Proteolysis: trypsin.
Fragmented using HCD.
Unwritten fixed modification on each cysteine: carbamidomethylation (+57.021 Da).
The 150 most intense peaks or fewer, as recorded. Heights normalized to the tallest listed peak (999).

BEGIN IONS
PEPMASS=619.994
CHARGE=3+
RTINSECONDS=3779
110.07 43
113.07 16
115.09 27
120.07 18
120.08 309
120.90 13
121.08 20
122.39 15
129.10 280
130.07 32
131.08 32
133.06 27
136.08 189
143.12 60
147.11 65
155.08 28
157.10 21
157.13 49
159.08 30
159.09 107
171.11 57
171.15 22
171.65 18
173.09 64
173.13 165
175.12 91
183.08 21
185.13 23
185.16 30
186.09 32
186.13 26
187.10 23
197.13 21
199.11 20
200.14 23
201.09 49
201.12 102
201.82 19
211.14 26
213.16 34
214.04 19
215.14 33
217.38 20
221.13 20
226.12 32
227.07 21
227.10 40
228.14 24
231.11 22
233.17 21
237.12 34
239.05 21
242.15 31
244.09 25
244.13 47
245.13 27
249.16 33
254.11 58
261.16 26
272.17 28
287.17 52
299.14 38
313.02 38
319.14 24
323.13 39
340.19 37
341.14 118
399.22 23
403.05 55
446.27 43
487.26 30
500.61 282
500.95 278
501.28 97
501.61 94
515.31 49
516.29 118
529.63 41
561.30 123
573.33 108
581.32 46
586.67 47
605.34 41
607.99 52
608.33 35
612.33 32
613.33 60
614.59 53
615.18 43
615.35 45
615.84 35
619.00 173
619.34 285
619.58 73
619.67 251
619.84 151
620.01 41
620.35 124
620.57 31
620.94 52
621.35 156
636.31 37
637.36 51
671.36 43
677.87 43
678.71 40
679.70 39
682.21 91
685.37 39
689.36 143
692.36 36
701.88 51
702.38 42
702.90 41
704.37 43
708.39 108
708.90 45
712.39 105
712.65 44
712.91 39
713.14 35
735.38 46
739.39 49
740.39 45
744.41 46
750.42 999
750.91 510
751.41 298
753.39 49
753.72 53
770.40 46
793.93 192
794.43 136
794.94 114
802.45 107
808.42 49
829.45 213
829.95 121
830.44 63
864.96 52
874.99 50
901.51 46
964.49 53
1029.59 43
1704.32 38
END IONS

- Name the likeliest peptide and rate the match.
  {"EAASPELMKVLQDTLGR": "very high"}

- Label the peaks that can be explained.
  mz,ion
173.09,a2
175.12,y1
183.08,b2-H2O
201.09,b2
244.13,a3
254.11,b3-H2O
340.19,internal PEL
341.14,b4-H2O
446.27,y4
515.31,y9²⁺
529.63,y14³⁺
561.30,y5
637.36,y11²⁺
689.36,y6
701.88,y12²⁺
702.38,y12²⁺+i
750.42,y13²⁺
750.91,y13²⁺+i
751.41,y13²⁺+2i
793.93,y14²⁺
794.43,y14²⁺+i
794.94,y14²⁺+2i
802.45,y7
829.45,y15²⁺
829.95,y15²⁺+i
864.96,y16²⁺
901.51,y8
1029.59,y9